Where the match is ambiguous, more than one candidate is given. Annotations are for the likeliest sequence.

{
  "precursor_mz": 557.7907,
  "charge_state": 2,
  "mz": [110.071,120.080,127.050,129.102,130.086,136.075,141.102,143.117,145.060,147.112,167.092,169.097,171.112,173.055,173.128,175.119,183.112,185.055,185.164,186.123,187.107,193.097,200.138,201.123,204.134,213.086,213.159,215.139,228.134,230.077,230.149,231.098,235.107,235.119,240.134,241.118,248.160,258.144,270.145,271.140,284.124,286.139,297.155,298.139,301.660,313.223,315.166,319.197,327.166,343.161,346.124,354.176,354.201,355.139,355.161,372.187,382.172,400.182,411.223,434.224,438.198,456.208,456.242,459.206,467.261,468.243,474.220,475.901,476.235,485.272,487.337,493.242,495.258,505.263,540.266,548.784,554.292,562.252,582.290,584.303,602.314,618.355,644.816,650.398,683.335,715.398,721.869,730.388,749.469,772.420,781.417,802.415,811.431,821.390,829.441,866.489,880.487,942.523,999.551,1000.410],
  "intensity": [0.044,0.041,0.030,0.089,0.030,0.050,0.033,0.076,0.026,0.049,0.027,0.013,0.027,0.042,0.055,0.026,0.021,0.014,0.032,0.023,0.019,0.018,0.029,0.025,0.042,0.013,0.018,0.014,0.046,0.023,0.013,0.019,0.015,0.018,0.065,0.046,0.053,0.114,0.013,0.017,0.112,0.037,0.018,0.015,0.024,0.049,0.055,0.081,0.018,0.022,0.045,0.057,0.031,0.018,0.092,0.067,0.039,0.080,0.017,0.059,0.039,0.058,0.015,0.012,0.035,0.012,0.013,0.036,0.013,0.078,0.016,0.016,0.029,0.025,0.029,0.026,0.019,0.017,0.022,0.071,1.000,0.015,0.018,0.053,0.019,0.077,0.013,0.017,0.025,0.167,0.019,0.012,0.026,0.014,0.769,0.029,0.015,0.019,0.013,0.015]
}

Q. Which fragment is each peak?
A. y1-H2O (129.102) | y1-NH3 (130.086) | internal PA-CO (141.102) | internal GI-CO (143.117) | a2 (145.060) | y1 (147.112) | internal PA (169.097) | internal GI (171.112) | b2 (173.055) | internal GIG (228.134) | y2-H2O (230.149) | y2 (248.160) | a3 (258.144) | internal PAD (284.124) | b3 (286.139) | y6 2+ (301.660) | a4 (315.166) | y3 (319.197) | b4 (343.161) | internal PADA (355.161) | a5 (372.187) | b5-H2O (382.172) | b5 (400.182) | y4 (434.224) | internal PADAT (456.208) | b6-H2O (495.258) | y5 (505.263) | parent-H2O 2+ (548.784) | y6-H2O (584.303) | y6 (602.314) | y7 (715.398) | y8 (772.420) | y9-H2O (811.431) | y9 (829.441) | y10 (942.523) | y11 (999.551)

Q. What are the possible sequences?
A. N(deam)GIGGIPADATK (firm)

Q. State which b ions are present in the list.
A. b2, b3, b4 and b5.

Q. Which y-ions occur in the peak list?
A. y1, y2, y3, y4, y5, y6, y7, y8, y9, y10 and y11.

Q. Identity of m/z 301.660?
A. The ion at m/z 301.660 is y6 2+, corresponding to the last 6 residues (PADATK), charge 2+.

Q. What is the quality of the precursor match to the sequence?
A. The computed m/z is 557.7906; the error is therefore +0.2 ppm.